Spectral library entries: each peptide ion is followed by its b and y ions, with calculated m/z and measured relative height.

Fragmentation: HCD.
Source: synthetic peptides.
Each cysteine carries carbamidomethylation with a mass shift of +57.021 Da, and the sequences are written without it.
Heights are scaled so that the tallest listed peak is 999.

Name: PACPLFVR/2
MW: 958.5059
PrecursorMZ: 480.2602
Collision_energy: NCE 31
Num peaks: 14
169.097 536 b2+
175.119 268 y1+
274.187 31 y2+
316.200 111 y5++
329.128 299 b3+
396.215 143 y6++
421.256 117 y3+
426.181 49 b4+
534.340 78 y4+
631.393 999 y5+
686.333 34 b6+
785.401 11 b7+
791.423 653 y6+
862.460 533 y7+

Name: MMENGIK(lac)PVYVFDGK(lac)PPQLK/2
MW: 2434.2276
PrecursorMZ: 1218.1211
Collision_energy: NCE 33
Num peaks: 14
147.113 47 y1+
263.088 31 b2+
485.308 75 y4+
563.195 59 b5+
582.361 999 y5+
676.279 34 b6+
839.499 113 y7+
954.525 40 y8+
1101.594 94 y9+
1200.662 36 y10+
1363.726 56 y11+
1559.847 198 y13+
1596.744 62 b13+
1759.963 37 y14+

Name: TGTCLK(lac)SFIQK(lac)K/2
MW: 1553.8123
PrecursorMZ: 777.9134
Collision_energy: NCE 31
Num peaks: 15
147.113 437 y1+
159.076 187 b2+
260.124 185 b3+
347.229 717 y2+
420.155 36 b4+
475.287 300 y3+
511.798 36 y7++
568.340 30 y8++
588.372 175 y4+
727.390 107 y11++
735.440 236 y5+
822.472 999 y6+
1022.588 852 y7+
1135.672 362 y8+
1396.750 6 y10+